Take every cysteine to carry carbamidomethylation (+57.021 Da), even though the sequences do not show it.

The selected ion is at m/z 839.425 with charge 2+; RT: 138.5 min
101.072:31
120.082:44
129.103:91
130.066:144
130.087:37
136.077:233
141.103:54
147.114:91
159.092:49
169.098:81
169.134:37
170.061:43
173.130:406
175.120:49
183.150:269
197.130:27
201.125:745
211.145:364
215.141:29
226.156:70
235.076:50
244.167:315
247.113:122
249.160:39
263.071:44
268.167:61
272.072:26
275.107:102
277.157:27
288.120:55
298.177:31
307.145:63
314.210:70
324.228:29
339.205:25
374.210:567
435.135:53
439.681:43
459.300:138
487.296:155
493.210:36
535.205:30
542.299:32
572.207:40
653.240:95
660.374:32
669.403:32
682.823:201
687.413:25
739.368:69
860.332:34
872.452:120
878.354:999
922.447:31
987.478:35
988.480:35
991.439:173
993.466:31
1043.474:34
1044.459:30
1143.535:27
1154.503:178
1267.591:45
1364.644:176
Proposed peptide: TVIPLYIPQCGECK [99%]
Theoretical neutral mass: 1676.8266 Da
Species: Homo sapiens
Observed mass: 1676.835 Da
Peak labels: 878.354 y7+; 201.125 b2+; 374.210 internal PLY; 173.130 a2+; 211.145 internal IP; 183.150 internal IP-CO; 136.077 immonium Y; 682.823 y11++; 1154.503 y9+; 1364.644 y11+; 991.439 y8+; 487.296 internal IPLY; 653.240 y5+; 129.103 y1-H2O+; 147.114 y1+; 314.210 b3+; 739.368 y12++; 307.145 y2+; 1267.591 y10+; 439.681 y7++; 249.160 internal LY-CO; 130.087 y1-NH3+; 493.210 y4+; 669.403 b6-H2O+; 101.072 immonium Q; 324.228 internal IPL; 277.157 internal LY; 687.413 b6+; 339.205 internal IPQ

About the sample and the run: This one is from Homo sapiens. Recorded for this sample: method: Q Exactive, LC-MS/MS. The fragments were produced by HCD.